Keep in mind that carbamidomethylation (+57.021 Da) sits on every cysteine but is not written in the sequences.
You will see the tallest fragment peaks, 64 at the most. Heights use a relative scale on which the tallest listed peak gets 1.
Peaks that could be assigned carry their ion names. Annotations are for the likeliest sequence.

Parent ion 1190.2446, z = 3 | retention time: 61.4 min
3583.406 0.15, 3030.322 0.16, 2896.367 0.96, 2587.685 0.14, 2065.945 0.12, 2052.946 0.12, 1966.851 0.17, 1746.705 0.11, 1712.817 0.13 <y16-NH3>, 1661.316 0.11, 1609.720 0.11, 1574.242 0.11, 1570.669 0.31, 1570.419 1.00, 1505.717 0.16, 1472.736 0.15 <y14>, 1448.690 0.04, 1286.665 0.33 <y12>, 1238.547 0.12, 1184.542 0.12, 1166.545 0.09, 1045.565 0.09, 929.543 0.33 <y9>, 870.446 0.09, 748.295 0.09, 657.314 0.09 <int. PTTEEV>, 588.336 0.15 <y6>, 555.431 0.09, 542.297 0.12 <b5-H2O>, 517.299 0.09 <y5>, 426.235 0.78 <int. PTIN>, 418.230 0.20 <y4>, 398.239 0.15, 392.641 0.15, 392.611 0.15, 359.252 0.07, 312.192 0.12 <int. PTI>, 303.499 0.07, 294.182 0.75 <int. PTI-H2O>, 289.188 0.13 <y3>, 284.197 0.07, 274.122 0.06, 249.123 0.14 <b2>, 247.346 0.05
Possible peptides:
  TFPTINPTTEEVICHVQEADQNDVNKAVEAAK (confidence 90%)
Modified residues: only the fixed ones
Molecular formula: C152H242N42O55S
Theoretical neutral mass: 3567.7151 Da
Bonds covered: 8 of 31
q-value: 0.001
Protein match: Aldehyde dehydrogenase,putative (G4LWI3)
Location: 29-60
Protein's organism: Schistosoma mansoni
Order not fixed by the main ion series: T1-F2, P3-E18, A19-D20, Q21-D23, V24-K26, A30-K32

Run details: The sample under study is from Schistosoma mansoni. Experimental condition: material: esophageal fragment; time: adult, 45 days after mouse infection. Peptides were produced with trypsin as the protease.